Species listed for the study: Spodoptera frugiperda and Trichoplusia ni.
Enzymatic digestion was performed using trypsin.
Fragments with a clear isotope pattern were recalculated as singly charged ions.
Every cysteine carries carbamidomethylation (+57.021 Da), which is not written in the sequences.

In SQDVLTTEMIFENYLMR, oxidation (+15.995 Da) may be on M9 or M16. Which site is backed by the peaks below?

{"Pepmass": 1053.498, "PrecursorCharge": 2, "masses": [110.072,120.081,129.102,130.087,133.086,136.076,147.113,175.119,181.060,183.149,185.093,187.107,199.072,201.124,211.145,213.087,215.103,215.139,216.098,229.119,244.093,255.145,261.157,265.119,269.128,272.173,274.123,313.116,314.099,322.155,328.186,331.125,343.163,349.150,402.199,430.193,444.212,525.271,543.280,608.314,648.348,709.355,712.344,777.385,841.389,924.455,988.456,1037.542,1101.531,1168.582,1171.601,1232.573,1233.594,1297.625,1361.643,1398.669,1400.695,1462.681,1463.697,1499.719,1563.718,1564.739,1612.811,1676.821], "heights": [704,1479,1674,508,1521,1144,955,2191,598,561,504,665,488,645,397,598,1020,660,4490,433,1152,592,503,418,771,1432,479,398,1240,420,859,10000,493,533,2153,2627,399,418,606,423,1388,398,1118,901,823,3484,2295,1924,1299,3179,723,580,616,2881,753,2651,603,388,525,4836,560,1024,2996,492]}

The residue carrying it is M16: SQDVLTTEMIFENYLM(ox)R. The assignment to M16 agrees with y5 at 712.344, y7 at 988.456 and y8 at 1101.531, while the assignment to M9 does not.

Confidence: secure
Peak labels:
m/z 120.081: immonium F
m/z 136.076: immonium Y
m/z 175.119: y1
m/z 187.107: internal DV-CO
m/z 199.072: b2-NH3
m/z 215.103: internal DV
m/z 215.139: internal LT
m/z 216.098: b2
m/z 244.093: internal QD
m/z 261.157: internal IF
m/z 313.116: b3-H2O
m/z 314.099: b3-NH3
m/z 322.155: y2
m/z 328.186: internal DVL
m/z 331.125: b3
m/z 343.163: internal QDV
m/z 402.199: a4
m/z 430.193: b4
m/z 525.271: b5-H2O
m/z 543.280: b5
m/z 648.348: y5-CH4SO
m/z 712.344: y5
m/z 777.385: y6-CH4SO
m/z 841.389: y6
m/z 924.455: y7-CH4SO
m/z 988.456: y7
m/z 1037.542: y8-CH4SO
m/z 1101.531: y8
m/z 1168.582: y9-CH4SO
m/z 1232.573: y9
m/z 1233.594: y9 M+1
m/z 1297.625: y10-CH4SO
m/z 1398.669: y11-CH4SO
m/z 1462.681: y11
m/z 1463.697: y11 M+1
m/z 1499.719: y12-CH4SO
m/z 1563.718: y12
m/z 1564.739: y12 M+1
m/z 1612.811: y13-CH4SO
m/z 1676.821: y13